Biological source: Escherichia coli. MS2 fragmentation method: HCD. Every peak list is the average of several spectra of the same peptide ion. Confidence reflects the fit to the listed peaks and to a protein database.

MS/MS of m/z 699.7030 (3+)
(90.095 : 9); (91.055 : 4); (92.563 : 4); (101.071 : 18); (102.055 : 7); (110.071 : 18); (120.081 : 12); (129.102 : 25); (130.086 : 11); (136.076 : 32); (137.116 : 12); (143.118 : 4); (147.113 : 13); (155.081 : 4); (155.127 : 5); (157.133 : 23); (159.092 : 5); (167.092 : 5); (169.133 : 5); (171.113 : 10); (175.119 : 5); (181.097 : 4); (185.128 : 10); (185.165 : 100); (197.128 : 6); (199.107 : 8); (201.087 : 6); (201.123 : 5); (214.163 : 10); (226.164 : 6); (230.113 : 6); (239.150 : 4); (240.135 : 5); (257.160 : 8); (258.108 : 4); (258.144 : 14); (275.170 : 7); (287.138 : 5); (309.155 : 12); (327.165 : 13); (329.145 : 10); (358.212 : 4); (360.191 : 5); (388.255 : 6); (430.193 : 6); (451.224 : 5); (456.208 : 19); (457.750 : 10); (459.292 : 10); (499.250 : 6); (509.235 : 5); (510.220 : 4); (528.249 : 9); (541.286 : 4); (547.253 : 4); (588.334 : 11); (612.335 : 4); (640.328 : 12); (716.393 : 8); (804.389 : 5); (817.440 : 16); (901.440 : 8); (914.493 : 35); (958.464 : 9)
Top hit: KC[Carbamidomethyl]GHM[Oxidation]GGKVLVPTQEAIQK
Probability correct: 90%
Mods: carbamidomethylation on C2 and oxidation on M5; Formula: C89H153N27O27S2; Theoretical neutral mass: 2096.0871 Da; Matched intensity: 43%; Backbone bonds with an ion: 8 of 18; Taxon: Escherichia coli; Stretches of unproven order: K1-V11
Annotation: 101.071 = imm. Q, 102.055 = imm. E, 110.071 = imm. H, 129.102 = y1-H2O, 130.086 = y1-NH3, 147.113 = y1, 257.160 = y2-H2O, 258.144 = y2-NH3, 275.170 = y2, 309.155 = internal PTQ-H2O, 327.165 = internal PTQ, 329.145 = internal QEA, 388.255 = y3, 430.193 = internal TQEA, 456.208 = internal PTQE, 457.750 = y8++, 459.292 = y4, 588.334 = y5, 640.328 = internal PTQEAI, 716.393 = y6, 817.440 = y7, 914.493 = y8